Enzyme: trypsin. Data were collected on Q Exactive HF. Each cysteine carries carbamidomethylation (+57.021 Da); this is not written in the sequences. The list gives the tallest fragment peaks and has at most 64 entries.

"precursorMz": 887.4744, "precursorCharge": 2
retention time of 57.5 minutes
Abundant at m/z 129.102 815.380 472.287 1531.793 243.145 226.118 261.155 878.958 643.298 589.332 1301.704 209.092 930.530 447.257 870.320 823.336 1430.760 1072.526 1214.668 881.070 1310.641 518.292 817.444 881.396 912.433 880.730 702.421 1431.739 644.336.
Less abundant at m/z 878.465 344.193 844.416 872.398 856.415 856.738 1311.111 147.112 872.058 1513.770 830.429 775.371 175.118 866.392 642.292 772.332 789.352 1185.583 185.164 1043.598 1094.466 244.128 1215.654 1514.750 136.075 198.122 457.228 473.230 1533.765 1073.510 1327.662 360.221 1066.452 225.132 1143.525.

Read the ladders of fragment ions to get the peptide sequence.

The precursor's neutral mass is 1772.934 Da, given m/z 887.4744 and charge 2+.

Beginning at water plus a proton (19.018), read the y ions from the C-terminus:
y1 147.112: +128.094 = K
y2 261.155: +114.043 = N
y3 360.221: +99.066 = V
y4 447.257: +87.036 = S
y5 518.292: +71.035 = A
y6 589.332: +71.040 = A
y7 702.421: +113.089 = L/I
y8 817.444: +115.023 = D
y9 930.530: +113.086 = L/I
y10 1043.598: +113.068 = L/I
y12 1214.668: +171.070 = a gap (could be G + N, in either order)
y13 1301.704: +87.036 = S
y14 1430.760: +129.056 = E
y15 1531.793: +101.033 = T
MH+ - last y ion: 242.15 = a gap (could be K + N, in either order)

b fragments, read from the N-terminus, starting with one proton (1.007):
b2 243.145: +242.138 = a gap (could be E + L/I, or K + N, in either order)
b3 344.193: +101.048 = T
b4 473.230: +129.037 = E
b? 844.416: +371.186 = an unresolved gap
b? 1072.526: +228.110 = a gap (could be D + L/I, or E + V, or M + P, in either order)
b? 1513.770: +441.244 = an unresolved gap
From the end of the b ladder to the whole peptide (MH+, less water): 242.16 = an unresolved gap

Putting the steps together: <gap 242.138>TES<gap 171.070>LLDLAASVNK. This is not a full sequence. Mass does not tell L from I, so L stands for either.

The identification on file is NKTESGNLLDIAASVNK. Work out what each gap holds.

242.138 Da is NK, whose residues add up to 242.138.
171.070 Da is GN, whose residues add up to 171.064.
Its calculated mass is 1772.927 Da, and the precursor gives 1772.934.

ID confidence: high
Annotation: 129.10 y1-H2O | 1531.79 y15 | 243.15 b2 | 226.12 b2-NH3 | 261.16 y2 | 878.96 precursor-NH3(2+) | 589.33 y6 | 1301.70 y13 | 930.53 y9 | 447.26 y4 | 1430.76 y14 | 1072.53 b10 | 1214.67 y12 | 1310.64 b13-NH3 | 518.29 y5 | 817.44 y8 | 702.42 y7 | 878.47 precursor-H2O(2+) | 344.19 b3 | 844.42 b8 | 147.11 y1 | 1513.77 b15 | 1043.60 y10 | 244.13 y2-NH3 | 1514.75 y15-NH3 | 473.23 b4 | 1327.66 b13 | 360.22 y3 | 225.13 b2-H2O